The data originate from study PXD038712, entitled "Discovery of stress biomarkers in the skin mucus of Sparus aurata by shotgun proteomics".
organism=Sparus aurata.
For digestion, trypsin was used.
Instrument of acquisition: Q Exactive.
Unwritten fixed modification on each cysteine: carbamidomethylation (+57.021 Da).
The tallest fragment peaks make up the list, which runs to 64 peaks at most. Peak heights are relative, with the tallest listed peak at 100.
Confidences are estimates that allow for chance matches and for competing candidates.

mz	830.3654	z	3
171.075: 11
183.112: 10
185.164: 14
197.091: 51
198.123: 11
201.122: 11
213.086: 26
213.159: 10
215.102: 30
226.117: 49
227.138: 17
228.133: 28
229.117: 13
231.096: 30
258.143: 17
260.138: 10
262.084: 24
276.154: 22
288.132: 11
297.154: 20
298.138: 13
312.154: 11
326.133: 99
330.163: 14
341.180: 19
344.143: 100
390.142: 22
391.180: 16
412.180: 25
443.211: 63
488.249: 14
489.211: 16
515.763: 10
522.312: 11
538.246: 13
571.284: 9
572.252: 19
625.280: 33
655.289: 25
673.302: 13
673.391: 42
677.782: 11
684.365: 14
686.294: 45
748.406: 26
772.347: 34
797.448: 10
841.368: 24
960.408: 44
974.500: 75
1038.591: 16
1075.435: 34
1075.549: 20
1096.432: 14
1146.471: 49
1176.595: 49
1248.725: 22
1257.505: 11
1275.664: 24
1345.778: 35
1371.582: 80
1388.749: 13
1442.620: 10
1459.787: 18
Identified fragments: 197.091 -> b2-18, 198.123 -> int PQ-28, 201.122 -> int EV-28, 213.086 -> int TE-18, 215.102 -> b2, 226.117 -> int PQ, 229.117 -> int EV, 231.096 -> int TE, 258.143 -> y2-18, 260.138 -> int TW-28, 276.154 -> y2, 288.132 -> int TW, 297.154 -> int APQ, 312.154 -> int TEV-18, 326.133 -> b3-18, 330.163 -> int TEV, 344.143 -> b3, 391.180 -> y3, 412.180 -> int PQAD, 443.211 -> b4, 538.246 -> y4, 572.252 -> b5, 625.280 -> y5, 655.289 -> b6-18, 673.302 -> b6, 677.782 -> y12-17^2, 686.294 -> y12^2, 772.347 -> y6, 841.368 -> b7-18, 960.408 -> y8, 1075.435 -> y9, 1146.471 -> y10, 1257.505 -> y11-17, 1371.582 -> y12, 1442.620 -> y13
Possible identities:
- [Acetyl]-ATEVETWSTAPQADGMFSFDEK (0.99)
Molecular formula: C109H157N25O40S
Bond coverage: 15 of 21
Protein: Programmed cell death protein 4 (pdcd4a, A0A671X7B3)
Taxon: Sparus aurata
Residues whose order the peaks leave open: A1-T2, W7-T9, P11-Q12, G15-M16, E21-K22
Likely also present: TCQVIESLVALVTTPEPEHPLR, charge 3, m/z 830.44; its peaks: 262.084 -> b2, 390.142 -> b3, 489.211 -> b4, 522.312 -> y4, 748.406 -> y6, 974.500 -> y8, 1075.549 -> y9, 1176.595 -> y10, 1275.664 -> y11, 1388.749 -> y12, 1459.787 -> y13